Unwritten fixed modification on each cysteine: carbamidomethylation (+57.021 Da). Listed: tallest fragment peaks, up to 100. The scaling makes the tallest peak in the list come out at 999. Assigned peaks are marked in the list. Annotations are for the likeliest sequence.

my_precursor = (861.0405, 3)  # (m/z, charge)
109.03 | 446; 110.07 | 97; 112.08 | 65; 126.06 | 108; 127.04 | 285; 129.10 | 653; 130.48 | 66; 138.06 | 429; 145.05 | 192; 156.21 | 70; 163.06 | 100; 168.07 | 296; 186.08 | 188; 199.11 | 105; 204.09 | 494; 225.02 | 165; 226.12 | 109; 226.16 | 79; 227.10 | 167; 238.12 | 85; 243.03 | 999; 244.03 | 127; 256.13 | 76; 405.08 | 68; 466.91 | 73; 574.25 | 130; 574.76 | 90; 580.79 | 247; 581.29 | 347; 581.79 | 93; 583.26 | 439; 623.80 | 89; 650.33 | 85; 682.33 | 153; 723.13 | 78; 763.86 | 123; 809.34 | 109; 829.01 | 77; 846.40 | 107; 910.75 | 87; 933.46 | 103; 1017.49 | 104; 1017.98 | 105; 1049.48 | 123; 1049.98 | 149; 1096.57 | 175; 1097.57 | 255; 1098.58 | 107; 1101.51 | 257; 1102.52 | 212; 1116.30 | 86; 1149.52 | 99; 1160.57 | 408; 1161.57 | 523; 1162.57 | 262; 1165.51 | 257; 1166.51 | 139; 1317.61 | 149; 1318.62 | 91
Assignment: no peptide assigned

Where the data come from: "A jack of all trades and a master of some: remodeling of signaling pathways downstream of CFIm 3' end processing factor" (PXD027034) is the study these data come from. The sample was obtained from Homo sapiens. Sample conditions: material: cultured cells (cell line). Analysis was carried out on Q Exactive HF. MS2 resolution: low (0.5 m/z tolerance).